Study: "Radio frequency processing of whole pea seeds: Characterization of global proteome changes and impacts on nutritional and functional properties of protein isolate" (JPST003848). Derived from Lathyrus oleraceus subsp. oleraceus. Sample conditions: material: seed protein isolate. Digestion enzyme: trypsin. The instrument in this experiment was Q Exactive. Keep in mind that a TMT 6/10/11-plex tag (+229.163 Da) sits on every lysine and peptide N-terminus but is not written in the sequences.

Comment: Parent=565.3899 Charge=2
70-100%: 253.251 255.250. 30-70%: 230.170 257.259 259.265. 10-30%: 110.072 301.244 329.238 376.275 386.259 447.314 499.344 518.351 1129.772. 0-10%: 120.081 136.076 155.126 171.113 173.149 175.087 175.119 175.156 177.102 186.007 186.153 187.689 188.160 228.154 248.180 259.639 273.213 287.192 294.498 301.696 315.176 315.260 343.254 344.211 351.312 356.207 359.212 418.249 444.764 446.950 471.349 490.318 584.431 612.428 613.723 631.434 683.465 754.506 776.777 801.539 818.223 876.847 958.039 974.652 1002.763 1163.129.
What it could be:
1. VGLIAAK	99%
Elemental formula: C47[13C]8H98N10[15N]2O12
Cleavages seen: 6 of 6
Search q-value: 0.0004
What each peak is: whole tag at 230.170, a1 at 301.244, b1 at 329.238, y1 at 376.275, b2 at 386.259, y2 at 447.314, a3 at 471.349, b3 at 499.344, y3 at 518.351, a4 at 584.431, b4 at 612.428, y4 at 631.434, b5 at 683.465, b6 at 754.506, y6 at 801.539, prec at 1129.772